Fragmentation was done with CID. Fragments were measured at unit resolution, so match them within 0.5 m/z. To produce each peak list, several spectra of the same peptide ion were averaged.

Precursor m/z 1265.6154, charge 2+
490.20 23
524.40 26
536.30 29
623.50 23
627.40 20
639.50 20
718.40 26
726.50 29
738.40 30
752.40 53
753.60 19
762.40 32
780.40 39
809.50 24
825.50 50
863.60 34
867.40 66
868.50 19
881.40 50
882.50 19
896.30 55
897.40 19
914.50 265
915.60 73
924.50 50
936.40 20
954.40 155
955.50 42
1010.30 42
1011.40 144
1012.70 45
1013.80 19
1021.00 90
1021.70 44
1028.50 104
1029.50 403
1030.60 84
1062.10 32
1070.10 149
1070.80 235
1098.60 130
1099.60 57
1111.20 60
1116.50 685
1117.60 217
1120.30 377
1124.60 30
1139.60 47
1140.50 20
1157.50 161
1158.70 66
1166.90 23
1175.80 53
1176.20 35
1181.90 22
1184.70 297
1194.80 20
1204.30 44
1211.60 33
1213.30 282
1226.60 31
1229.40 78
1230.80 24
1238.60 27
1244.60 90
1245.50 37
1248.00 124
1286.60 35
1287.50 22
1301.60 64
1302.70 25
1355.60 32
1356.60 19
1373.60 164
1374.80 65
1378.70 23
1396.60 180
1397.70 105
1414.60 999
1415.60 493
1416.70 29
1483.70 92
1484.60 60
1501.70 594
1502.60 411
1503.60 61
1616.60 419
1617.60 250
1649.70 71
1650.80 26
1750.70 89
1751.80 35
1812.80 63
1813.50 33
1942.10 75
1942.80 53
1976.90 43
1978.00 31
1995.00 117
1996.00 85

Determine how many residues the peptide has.
Its length is 24 residues.

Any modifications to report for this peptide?
No reportable modification.

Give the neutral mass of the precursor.
The expression (m/z − 1.00728) × 2 evaluates to 2529.216 Da.

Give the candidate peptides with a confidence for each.
YTALSPFTFESGISDPVEVVVEGS
Reliability: almost certain
Other contenders: -

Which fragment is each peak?
mz,ion
490.20,y5+
536.30,b5+
718.40,y7+
752.40,a7+
762.40,b7-H2O+
780.40,b7+
881.40,b8+
882.50,b8+ isotope
914.50,y9+
915.60,y9+ isotope
1011.40,y10-H2O+ or b9-NH3+
1028.50,b9+
1029.50,y10+
1030.60,y10+ isotope
1116.50,y11+
1117.60,y11+ isotope
1139.60,b10-H2O+
1157.50,b10+
1158.70,b10+ isotope
1211.60,y12-H2O+
1226.60,b11-H2O+
1244.60,b11+
1245.50,b11+ isotope
1286.60,y13+
1287.50,y13+ isotope
1301.60,b12+
1302.70,b12+ isotope
1355.60,y14-H2O+
1356.60,y14-H2O+ isotope
1373.60,y14+
1396.60,b13-H2O+
1397.70,b13-H2O+ isotope
1414.60,b13+
1415.60,b13+ isotope
1483.70,b14-H2O+
1501.70,b14+
1616.60,b15+
1617.60,b15+ isotope
1649.70,y16+
1650.80,y16+ isotope
1750.70,y17+
1751.80,y17+ isotope
1812.80,b17+
1976.90,y19-H2O+
1978.00,y19-H2O+ isotope
1995.00,y19+
1996.00,y19+ isotope

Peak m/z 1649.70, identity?
m/z 1649.70 corresponds to y16+, i.e. the last 16 residues (FESGISDPVEVVVEGS), charge 1+.

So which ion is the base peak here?
Ion b13+ is the peak at m/z 1414.60: the first 13 residues (YTALSPFTFESGI), charge 1+.

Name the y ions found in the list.
y5, y7, y9, y10, y11, y13, y14, y16, y17 and y19.

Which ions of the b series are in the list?
b5, b7, b8, b9, b10, b11, b12, b13, b14, b15 and b17.